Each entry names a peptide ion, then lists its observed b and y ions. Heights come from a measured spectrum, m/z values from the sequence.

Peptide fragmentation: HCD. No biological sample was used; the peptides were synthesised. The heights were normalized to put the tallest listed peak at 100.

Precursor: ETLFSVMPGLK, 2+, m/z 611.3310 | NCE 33
414.271	100 <y4>
731.412	63 <y7>
878.480	40 <y8>
545.312	28 <y5>
644.380	17 <y6>
231.098	16 <b2>
991.565	10 <y9>
344.182	6 <b3>
147.113	4 <y1>
317.218	4 <y3>
260.197	3 <y2>
439.744	2 <y8^2>
491.250	1 <b4>
1092.612	1 <y10>
677.350	1 <b6>

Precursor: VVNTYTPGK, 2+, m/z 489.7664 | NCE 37
301.187	100 <y3>
402.235	20 <y4>
199.144	17 <b2>
204.134	14 <y2>
780.389	14 <y7>
147.113	8 <y1>
666.346	6 <y6>
565.298	5 <y5>
879.457	3 <y8>
313.187	2 <b3>
414.235	1 <b4>
440.232	1 <y8^2>

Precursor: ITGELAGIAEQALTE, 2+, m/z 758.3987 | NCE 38
249.108	100 <y2>
148.060	62 <y1>
401.203	41 <b4>
215.139	36 <b2>
642.346	30 <b7>
755.430	16 <b8>
826.467	9 <b9>
585.324	9 <b6>
272.160	6 <b3>
514.287	6 <b5>
955.509	5 <b10>
1154.605	3 <b12>
362.192	2 <y3>

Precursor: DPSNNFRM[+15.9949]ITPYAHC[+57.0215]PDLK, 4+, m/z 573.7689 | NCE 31
260.197	100 <y2>
147.113	31 <y1>
550.763	29 <y9^2>
213.087	23 <b2>
632.307	22 <y5>
1100.519	21 <y9>
472.277	21 <y4>
769.366	19 <y6>
910.896	16 <b15^2>
840.403	14 <y7>
693.996	12 <y17^3>
639.951	9 <b16^3>
385.187	9 <y6^2>
596.774	9 <b10^2>
601.287	6 <y10^2>
664.985	6 <y16^3>
1003.467	6 <y8>
546.251	3 <b9^2>
300.119	3 <b3>
502.237	3 <y8^2>
588.957	3 <y14^3>
420.705	2 <y7^2>
489.709	2 <b8^2>

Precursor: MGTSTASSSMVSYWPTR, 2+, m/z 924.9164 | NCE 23
373.219	100 <y3>
559.299	70 <y4>
809.394	67 <y6>
1300.599	57 <y11>
1213.567	41 <y10>
908.462	35 <y7>
1126.535	31 <y9>
722.362	29 <y5>
830.885	25 <y15^2>
1371.636	16 <y12>
1476.613	16 <b14>
1040.439	12 <b11>
549.234	11 <b6>
1039.503	11 <y8>
1472.684	10 <y13>

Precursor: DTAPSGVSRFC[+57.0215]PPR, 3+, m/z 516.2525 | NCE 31
630.319	100 <y11^2>
665.838	30 <y12^2>
581.793	27 <y10^2>
538.277	10 <y9^2>
217.082	5 <b2>
460.232	2 <y7^2>
369.224	1 <y3>
509.766	1 <y8^2>
175.119	1 <y1>
676.324	1 <y5>
288.119	1 <b3>

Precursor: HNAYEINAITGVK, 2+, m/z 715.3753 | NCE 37
252.109	100 <b2>
404.250	76 <y4>
913.416	44 <b8>
147.113	41 <y1>
615.252	39 <b5>
303.203	29 <y3>
842.379	28 <b7>
323.146	27 <b3>
728.336	24 <b6>
702.414	21 <y7>
517.334	20 <y5>
815.499	17 <y8>
1178.642	16 <y11>
486.210	16 <b4>
1107.604	15 <y10>
588.372	14 <y6>
457.212	13 <b8^2>
944.541	13 <y9>
1292.684	12 <y12>
246.181	12 <y2>
421.693	9 <b7^2>
1184.569	7 <b11>
1026.500	6 <b9>
364.672	3 <b6^2>
564.278	3 <b10^2>

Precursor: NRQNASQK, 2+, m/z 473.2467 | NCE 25
147.113	100 <y1>
799.381	56 <b7>
671.322	46 <b6>
584.290	27 <b5>
275.171	14 <y2>

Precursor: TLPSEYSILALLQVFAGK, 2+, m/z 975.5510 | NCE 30
1059.656	100 <y10>
946.572	85 <y9>
422.240	62 <y4>
875.535	55 <y8>
762.451	54 <y7>
1259.772	38 <y12>
275.171	37 <y3>
521.308	36 <y5>
649.367	34 <y6>
1422.836	29 <y13>
204.134	27 <y2>
1172.740	25 <y11>
868.485	22 <y16^2>
215.139	19 <b2>
1735.963	7 <y16>
147.113	5 <y1>

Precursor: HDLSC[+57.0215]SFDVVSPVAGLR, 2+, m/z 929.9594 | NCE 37
897.552	100 <y9>
175.119	59 <y1>
798.483	39 <y8>
1012.579	39 <y10>
1246.679	37 <y12>
612.383	36 <y6>
699.415	32 <y7>
1721.853	19 <y16>
1159.647	17 <y11>
416.262	17 <y4>

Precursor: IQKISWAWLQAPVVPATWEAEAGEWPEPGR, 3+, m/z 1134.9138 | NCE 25
555.289	100 <y5>
927.432	75 <y8>
329.193	64 <y3>
891.908	63 <y16^2>
1782.808	60 <y16>
741.368	59 <y6>
1325.736	50 <b11>
998.469	45 <y9>
1198.549	45 <y11>
1620.926	37 <b14>
1127.512	29 <y10>
1327.591	24 <y12>
1013.557	24 <b8>
1254.699	20 <b10>
1513.671	18 <y13>
1039.503	18 <y19^2>
870.410	16 <y7>
1126.641	15 <b9>
827.477	14 <b7>
242.150	12 <b2>
1521.858	10 <b13>
756.440	8 <b6>
458.236	8 <y4>
483.329	7 <b4>
1614.718	7 <y14>
761.432	7 <b13^2>
1075.021	6 <y20^2>
941.442	6 <y17^2>
810.967	6 <b14^2>
663.372	6 <b11^2>
1238.655	5 <b22^2>
1685.755	5 <y15>
1138.615	5 <b20^2>
627.853	4 <b10^2>
1203.136	4 <b21^2>
370.245	4 <b3>
1103.096	4 <b19^2>
175.119	3 <y1>
711.898	3 <b12^2>
232.140	3 <y2>
1424.726	3 <b25^2>

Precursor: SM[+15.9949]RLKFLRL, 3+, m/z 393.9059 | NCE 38
548.355	100 <y4>
401.287	68 <y3>
288.203	57 <y2>
391.176	24 <b3>
676.450	18 <y5>
473.321	7 <y7^2>
196.092	6 <b3^2>
789.535	5 <y6>
235.075	4 <b2>
504.260	3 <b4>
132.102	2 <y1>
274.681	2 <y4^2>
632.355	2 <b5>
338.729	1 <y5^2>
546.839	1 <y8^2>
390.215	1 <b6^2>
316.681	1 <b5^2>

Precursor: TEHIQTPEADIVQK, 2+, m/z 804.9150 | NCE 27
689.870	100 <y12^2>
368.156	82 <b3>
899.483	71 <y8>
1128.589	47 <y10>
481.241	46 <b4>
1000.531	45 <y9>
710.347	43 <b6>
609.299	37 <b5>
1241.674	29 <y11>
1235.590	26 <b11>
1122.506	25 <b10>
275.171	22 <y2>
1334.659	21 <b12>
487.324	19 <y4>
374.240	18 <y3>
147.113	12 <y1>
561.757	9 <b10^2>
1462.717	8 <b13>
673.388	6 <y6>
667.833	6 <b12^2>
618.299	5 <b11^2>
602.351	5 <y5>
754.391	4 <y13^2>
1007.479	4 <b9>
1378.733	3 <y12>
936.442	2 <b8>
731.862	2 <b13^2>
504.243	1 <b9^2>
802.430	1 <y7>

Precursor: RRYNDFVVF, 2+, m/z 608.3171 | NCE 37
353.175	100 <b5^2>
426.709	31 <b6^2>
476.243	20 <b7^2>
166.086	6 <y1>
852.411	5 <b6>
525.778	5 <b8^2>
265.155	5 <y2>
951.480	4 <b7>
705.343	3 <b5>
295.662	3 <b4^2>
590.316	1 <b4>
313.210	1 <b2>